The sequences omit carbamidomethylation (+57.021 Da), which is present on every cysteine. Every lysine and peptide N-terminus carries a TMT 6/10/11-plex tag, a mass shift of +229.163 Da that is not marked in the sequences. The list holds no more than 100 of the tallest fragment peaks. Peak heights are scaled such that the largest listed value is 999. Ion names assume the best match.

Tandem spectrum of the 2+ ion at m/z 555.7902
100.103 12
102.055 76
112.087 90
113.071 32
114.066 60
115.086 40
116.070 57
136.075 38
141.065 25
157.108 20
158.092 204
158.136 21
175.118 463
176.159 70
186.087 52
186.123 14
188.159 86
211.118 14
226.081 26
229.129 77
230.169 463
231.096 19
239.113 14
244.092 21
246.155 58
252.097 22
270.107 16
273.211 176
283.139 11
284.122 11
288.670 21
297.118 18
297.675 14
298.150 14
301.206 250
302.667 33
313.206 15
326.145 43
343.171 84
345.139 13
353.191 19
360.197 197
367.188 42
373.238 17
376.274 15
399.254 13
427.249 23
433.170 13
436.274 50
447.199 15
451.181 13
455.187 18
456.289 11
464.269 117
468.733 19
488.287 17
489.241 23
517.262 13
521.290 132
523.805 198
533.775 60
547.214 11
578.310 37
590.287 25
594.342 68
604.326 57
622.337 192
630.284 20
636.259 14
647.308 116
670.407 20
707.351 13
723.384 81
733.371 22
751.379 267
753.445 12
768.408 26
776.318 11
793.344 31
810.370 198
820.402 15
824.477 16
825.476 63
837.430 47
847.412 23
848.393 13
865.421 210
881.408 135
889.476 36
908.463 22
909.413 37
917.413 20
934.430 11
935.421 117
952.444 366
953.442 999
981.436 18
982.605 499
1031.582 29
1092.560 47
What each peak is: 175.118: y(1) +R, 246.155: y(2) +A, 360.197: y(3) +N, 489.241: y(4) +E, 590.287: y(5) +T, 647.308: y(6) +G, 810.370: y(7) +Y, 301.206: b(1) +A, 464.269: b(2) +Y, 521.290: b(3) +G, 622.337: b(4) +T, 751.379: b(5) +E, 865.421: b(6) +N, 157.108: y(1)-H2O, 158.092: y(1)-NH3, 229.129: y(2)-NH3, 343.171: y(3)-NH3, 630.284: y(6)-NH3, 793.344: y(7)-NH3, 604.326: b(4)-H2O, 733.371: b(5)-H2O, 847.412: b(6)-H2O, 848.393: b(6)-NH3, 273.211: a(1), 436.274: a(2), 594.342: a(4), 723.384: a(5), 837.430: a(6), 345.139: int(TEN), 451.181: int(YGTE), 102.055: E immonium, 112.087: R-NH3 immonium, 136.075: Y immonium, 230.169: tag ion
Match: AYGTENAR (high)
Molecular formula: C44[13C]4H76N13[15N]O16; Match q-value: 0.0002; From protein: VWFA domain-containing protein (NEMVEDRAFT_v1g207953, A7S7E3); Protein positions: 2612-2619; Residues whose order the peaks leave open: none

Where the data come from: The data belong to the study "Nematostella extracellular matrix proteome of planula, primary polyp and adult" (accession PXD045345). The sample was obtained from Nematostella vectensis. The sample: material: decellularized mesoglea (extracellular matrix). The peptides result from digestion with trypsin. These spectra were measured on Q Exactive.